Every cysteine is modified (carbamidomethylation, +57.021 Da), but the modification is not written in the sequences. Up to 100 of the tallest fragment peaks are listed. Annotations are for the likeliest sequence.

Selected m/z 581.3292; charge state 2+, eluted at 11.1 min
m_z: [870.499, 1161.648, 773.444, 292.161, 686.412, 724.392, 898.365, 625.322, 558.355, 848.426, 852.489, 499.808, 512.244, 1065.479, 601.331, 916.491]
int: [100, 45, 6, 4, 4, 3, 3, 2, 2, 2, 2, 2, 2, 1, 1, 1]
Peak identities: 870.499 y9; 1161.648 precursor; 773.444 y8; 292.161 b2; 686.412 y7; 558.355 y6; 852.489 y9-18; 499.808 y10^2; 512.244 PSQAAG internal; 916.491 b9
Sequence: YKPSQAAGLVK
Posterior probability: 99%
Not ruled out: none found
Modified residues: none
Molecular formula: C53H88N14O15
Monoisotopic mass: 1160.6554 Da
Precursor error: -9.9 ppm
Bond coverage: 6 of 10
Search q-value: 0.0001
From protein: Coatomer subunit beta' (PDIGIT_LOCUS10236, A0A9W4XML4)
Protein's organism: Periconia digitata
Precursor neutral mass: 1160.644 Da
Order taken from the database: A6-L9, V10-K11

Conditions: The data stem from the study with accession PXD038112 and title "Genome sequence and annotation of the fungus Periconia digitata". Source species: Periconia digitata. Sample details: strain: Y3 (CNCM I-4278); material: mycelium. The sample was digested using trypsin. The spectra were recorded on timsTOF Pro.